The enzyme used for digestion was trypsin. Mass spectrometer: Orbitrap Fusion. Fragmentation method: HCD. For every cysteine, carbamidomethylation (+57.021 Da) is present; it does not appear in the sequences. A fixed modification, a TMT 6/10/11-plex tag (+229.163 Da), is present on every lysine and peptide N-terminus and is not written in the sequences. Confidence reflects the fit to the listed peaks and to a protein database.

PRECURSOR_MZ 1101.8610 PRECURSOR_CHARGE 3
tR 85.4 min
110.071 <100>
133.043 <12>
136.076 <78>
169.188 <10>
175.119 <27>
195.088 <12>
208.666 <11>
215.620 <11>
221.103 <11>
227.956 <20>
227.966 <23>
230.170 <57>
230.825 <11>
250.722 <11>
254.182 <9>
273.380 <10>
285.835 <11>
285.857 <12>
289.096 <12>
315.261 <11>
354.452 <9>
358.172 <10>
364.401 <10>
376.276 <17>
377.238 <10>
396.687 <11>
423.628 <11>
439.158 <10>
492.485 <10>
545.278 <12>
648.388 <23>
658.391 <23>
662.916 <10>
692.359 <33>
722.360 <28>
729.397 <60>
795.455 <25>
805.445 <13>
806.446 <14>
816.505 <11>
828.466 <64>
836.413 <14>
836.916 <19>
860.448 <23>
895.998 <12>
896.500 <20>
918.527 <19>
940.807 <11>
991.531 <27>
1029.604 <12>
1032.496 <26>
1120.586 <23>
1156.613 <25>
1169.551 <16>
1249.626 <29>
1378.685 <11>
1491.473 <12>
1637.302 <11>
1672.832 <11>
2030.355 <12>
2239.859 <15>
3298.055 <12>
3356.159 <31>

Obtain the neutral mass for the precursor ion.
Take the m/z, subtract 1.00728, multiply what remains by 3, and you get 3302.561 Da.

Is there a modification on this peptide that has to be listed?
None.

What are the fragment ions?
H immonium = 110.07, Y immonium = 136.08, y(1) = 175.12, cleaved tag = 230.17, b(1) = 377.24, int DEHG = 439.16, y(5) = 658.39, b(3) = 692.36, b(10) 2+ = 722.36, b(4) = 805.45, b(12) 2+ = 836.41, b(12) 2+ iso1 = 836.92, y(7) = 860.45, b(5) = 918.53, y(9) = 1032.50, b(7) = 1120.59, y(10) = 1169.55, b(8) = 1249.63

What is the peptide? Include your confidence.
FWEIISDEHGIDATGAYHGDSDLQLER, 0.99

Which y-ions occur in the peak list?
y1, y5, y7, y9 and y10.

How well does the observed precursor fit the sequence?
m/z calculated: 1101.8634. Resulting error: -2.2 ppm.

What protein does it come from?
Tubulin beta-1 chain (betaTub56D, Q24560), residues 20 to 46 (shared; other genes: 1).